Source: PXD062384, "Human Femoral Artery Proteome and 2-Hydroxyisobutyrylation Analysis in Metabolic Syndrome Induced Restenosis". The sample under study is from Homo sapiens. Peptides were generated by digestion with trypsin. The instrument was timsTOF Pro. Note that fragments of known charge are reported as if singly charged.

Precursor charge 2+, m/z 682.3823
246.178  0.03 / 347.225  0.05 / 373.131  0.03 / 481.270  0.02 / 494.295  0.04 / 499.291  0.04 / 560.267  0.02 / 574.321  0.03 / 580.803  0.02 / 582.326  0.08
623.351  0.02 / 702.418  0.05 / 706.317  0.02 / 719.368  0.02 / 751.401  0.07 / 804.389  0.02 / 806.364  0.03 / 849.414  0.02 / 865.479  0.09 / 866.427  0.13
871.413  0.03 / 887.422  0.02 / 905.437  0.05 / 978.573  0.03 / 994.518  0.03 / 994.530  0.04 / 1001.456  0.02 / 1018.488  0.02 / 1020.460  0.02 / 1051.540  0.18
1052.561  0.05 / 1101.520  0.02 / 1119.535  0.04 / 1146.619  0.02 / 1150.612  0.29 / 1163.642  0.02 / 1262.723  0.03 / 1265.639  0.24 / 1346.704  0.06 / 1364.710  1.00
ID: TVGQLYKEQLGK
Estimated probability: 90%
Other candidates: none close
Modified residues: none; Formula: C61H102N16O19; Theoretical neutral mass: 1362.7507 Da; Precursor mass error: -0.5 ppm; Share of listed intensity explained: 14%; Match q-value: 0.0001; Protein's organism: Homo sapiens; Neutral mass: 1362.750 Da; Residues the ladder does not order: G3-Q4, E8-K12
Fragment ions: 574.321 y5; 702.418 y6 +K; 865.479 y7 +Y; 978.573 y8 +L; 1163.642 y10 +GQ; 582.326 y10^2; 1262.723 y11 +V; 499.291 b5; 1146.619 y10-NH3; 623.351 y11-NH3^2